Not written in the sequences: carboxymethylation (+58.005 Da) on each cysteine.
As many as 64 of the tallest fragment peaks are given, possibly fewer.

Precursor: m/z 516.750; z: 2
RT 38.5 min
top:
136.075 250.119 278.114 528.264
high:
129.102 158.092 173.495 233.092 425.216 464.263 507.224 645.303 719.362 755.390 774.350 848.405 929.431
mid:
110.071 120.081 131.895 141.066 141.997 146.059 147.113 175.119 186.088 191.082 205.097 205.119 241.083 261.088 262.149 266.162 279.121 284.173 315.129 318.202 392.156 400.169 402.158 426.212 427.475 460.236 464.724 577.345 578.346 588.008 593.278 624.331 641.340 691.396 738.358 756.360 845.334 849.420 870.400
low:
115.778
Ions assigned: 110.07 = imm(H), 129.10 = y1-H2O, 136.08 = imm(Y), 147.11 = y1, 250.12 = a2, 261.09 = b2-NH3, 266.16 = y2-H2O, 278.11 = b2, 284.17 = y2, 392.16 = b3, 464.26 = y4-CH4SO, 528.26 = y4, 577.35 = y5-CH4SO, 641.34 = y5, 691.40 = y6-CH4SO, 738.36 = y6-NH3, 755.39 = y6
Ranking:
1) NYNLPM[Oxidation]HK | high
PTMs: oxidation on M6
Elemental formula: C45H69N13O13S
Theoretical neutral mass: 1031.4859 Da
Explained intensity: 47%
Organism: Homo sapiens
Measured neutral mass: 1031.485 Da
Termini: one end was not made by the enzyme
Order taken from the database: N1-Y2, P5-M6

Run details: The biological material was derived from Homo sapiens. The sample: material: immortalized podocytes, streptavidin pulldown. The peptides come from proteins digested with trypsin. Run on Orbitrap Fusion.